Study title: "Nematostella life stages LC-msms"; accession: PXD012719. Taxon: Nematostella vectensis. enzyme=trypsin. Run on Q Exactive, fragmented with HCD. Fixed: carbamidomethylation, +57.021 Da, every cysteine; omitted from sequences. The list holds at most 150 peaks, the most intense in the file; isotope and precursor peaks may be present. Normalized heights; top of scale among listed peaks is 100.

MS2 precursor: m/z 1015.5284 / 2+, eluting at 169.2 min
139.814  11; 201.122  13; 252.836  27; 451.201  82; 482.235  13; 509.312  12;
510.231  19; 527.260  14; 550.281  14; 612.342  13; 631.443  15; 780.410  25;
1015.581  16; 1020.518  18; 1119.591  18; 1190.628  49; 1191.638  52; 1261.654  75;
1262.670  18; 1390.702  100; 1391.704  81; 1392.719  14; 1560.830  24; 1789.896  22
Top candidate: IQNNGIEAAVEELVMLMR (90%)
PTMs: none
Molecular formula: C86H148N24O28S2
Explained intensity: 64%
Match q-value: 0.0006
Protein: RZ-type domain-containing protein (NEMVEDRAFT_v1g139805, A7T022)
Species: Nematostella vectensis
Neutral mass: 2029.042 Da
Residues whose order the peaks leave open: I1-N4, E11-V14, M15-R18
Explained peaks: 1390.702 (y12) | 1391.704 (y12 isotope) | 1261.654 (y11) | 1191.638 (y10 isotope) | 1190.628 (y10) | 1560.830 (y14) | 510.231 (b5-NH3) | 1020.518 (y8) | 1119.591 (y9) | 1392.719 (y12 2nd isotope) | 550.281 (y4) | 527.260 (b5)